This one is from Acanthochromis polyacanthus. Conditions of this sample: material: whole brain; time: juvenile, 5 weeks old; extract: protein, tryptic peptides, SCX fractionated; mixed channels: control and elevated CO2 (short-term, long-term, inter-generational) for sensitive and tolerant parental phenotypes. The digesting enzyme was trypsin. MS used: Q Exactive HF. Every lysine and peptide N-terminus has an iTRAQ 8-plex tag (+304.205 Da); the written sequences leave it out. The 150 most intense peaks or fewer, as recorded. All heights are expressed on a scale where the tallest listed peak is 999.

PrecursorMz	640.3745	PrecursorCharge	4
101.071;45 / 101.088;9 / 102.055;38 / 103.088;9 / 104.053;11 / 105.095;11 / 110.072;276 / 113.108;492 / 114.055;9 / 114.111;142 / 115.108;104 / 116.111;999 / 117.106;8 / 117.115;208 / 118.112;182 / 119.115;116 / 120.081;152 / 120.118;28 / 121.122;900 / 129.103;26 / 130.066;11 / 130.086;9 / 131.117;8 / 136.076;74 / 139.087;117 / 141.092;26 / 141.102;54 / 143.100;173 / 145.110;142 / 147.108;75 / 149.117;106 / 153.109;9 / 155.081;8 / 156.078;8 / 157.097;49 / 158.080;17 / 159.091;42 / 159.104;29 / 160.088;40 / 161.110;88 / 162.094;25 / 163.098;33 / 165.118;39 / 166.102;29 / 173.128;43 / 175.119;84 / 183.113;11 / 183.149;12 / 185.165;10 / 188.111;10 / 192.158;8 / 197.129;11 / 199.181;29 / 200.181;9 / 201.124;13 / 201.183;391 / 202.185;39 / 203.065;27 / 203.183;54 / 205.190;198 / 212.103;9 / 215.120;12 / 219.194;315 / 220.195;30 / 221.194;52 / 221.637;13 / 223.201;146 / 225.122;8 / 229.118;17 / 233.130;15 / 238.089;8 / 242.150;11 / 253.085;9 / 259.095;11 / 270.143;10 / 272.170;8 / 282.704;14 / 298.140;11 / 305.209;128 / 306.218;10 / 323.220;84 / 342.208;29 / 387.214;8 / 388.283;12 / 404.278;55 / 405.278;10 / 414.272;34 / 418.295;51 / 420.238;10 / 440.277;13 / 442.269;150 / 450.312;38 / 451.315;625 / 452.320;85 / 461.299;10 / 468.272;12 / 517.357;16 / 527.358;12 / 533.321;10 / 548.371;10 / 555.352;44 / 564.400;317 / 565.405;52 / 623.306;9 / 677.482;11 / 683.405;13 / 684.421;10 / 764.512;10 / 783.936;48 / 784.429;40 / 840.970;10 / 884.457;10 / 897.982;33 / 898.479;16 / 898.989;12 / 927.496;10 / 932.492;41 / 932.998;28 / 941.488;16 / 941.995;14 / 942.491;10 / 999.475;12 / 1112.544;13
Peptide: HLQLAIRGDEELDSLIK
How sure: high
PTMs: only the fixed ones; Formula: C99[13C]14H192N30[15N]2O34; Calculated monoisotopic mass: 2557.4689 Da; Mass error: -0.0 ppm; Share of listed intensity explained: 60%; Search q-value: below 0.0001; Observed mass: 2557.469 Da; Order not shown by the fragments: L4-L12
Ions assigned:
m/z 101.07: imm. Q
m/z 102.06: imm. E
m/z 110.07: imm. H
m/z 113.11: reporter ion
m/z 114.11: reporter ion
m/z 115.11: reporter ion
m/z 116.11: reporter ion
m/z 117.11: reporter ion
m/z 117.12: reporter ion
m/z 118.11: reporter ion
m/z 119.12: reporter ion
m/z 120.12: reporter ion
m/z 121.12: reporter ion
m/z 221.64: b1++
m/z 282.70: y2++
m/z 305.21: intact tag
m/z 342.21: b3++
m/z 414.27: a1+
m/z 440.28: y5++
m/z 442.27: b1+
m/z 451.32: y1+
m/z 452.32: y1+ isotope
m/z 527.36: a2+
m/z 555.35: b2+
m/z 564.40: y2+
m/z 565.41: y2+ isotope
m/z 677.48: y3+
m/z 683.41: b3+
m/z 764.51: y4+
m/z 897.98: b13++
m/z 898.48: b13++ isotope
m/z 932.49: b14-H2O++
m/z 933.00: b14-H2O++ isotope
m/z 941.49: b14++
m/z 942.00: b14++ isotope
m/z 942.49: b14++ 2nd isotope